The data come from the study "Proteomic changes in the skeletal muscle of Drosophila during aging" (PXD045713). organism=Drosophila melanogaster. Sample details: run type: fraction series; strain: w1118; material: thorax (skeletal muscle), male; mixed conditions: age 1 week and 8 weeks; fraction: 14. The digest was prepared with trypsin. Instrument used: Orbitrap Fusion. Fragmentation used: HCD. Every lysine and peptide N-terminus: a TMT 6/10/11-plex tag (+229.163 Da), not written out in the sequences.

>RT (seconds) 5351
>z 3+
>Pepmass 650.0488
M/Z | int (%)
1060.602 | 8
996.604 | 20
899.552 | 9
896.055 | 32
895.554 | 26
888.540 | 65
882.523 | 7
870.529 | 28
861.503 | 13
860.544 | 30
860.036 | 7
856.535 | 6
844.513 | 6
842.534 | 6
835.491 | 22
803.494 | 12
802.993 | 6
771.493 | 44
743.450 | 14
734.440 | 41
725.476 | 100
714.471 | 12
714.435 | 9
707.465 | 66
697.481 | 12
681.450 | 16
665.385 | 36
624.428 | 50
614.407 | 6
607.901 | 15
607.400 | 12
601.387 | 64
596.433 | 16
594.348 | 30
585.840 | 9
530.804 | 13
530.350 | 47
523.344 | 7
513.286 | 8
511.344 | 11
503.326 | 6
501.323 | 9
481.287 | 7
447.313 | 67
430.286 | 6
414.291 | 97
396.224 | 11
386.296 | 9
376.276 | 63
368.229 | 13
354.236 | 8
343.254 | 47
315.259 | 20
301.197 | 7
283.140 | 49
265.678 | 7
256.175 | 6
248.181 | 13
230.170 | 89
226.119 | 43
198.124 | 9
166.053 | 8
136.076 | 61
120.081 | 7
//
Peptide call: LAPITYPQGLAM[+15.9949]AK, probability 99%
Monoisotopic mass: 1947.1269 Da; Mass error: -1.2 ppm; Intensity explained: 78%; Backbone bonds with an ion: 11 of 13; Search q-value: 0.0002; Observed mass: 1947.125 Da; Order not fixed by the main ion series: P7-Q8, G9-L10
Identified fragments:
- imm Y, 136.076
- internal-PQ-CO, 198.124
- internal-PQ, 226.119
- whole tag, 230.170
- internal-PQG, 283.140
- a(1), 315.259
- b(1), 343.254
- y(1), 376.276
- a(2), 386.296
- internal-PQGL, 396.224
- b(2), 414.291
- y(2)-NH3, 430.286
- y(2), 447.313
- b(3), 511.344
- y(3)-CH4SO, 530.350
- y(8)^2+, 530.804
- y(3), 594.348
- a(4), 596.433
- y(4)-CH4SO, 601.387
- b(4), 624.428
- y(4), 665.385
- a(5), 697.481
- b(5)-H2O, 707.465
- y(5)-CH4SO, 714.471
- b(5), 725.476
- y(6)-CH4SO, 771.493
- y(6), 835.491
- a(6), 860.544
- b(6)-H2O, 870.529
- b(6), 888.540
- y(7)-CH4SO, 899.552
- y(8)-CH4SO, 996.604
- y(8), 1060.602
Likely interfering peptide: ISALELKPNFK/3 at m/z 649.75, with b(3) 501.323, y(2) 523.344, b(4) 614.407, y(4) 734.440, b(5) 743.450, b(6) 856.535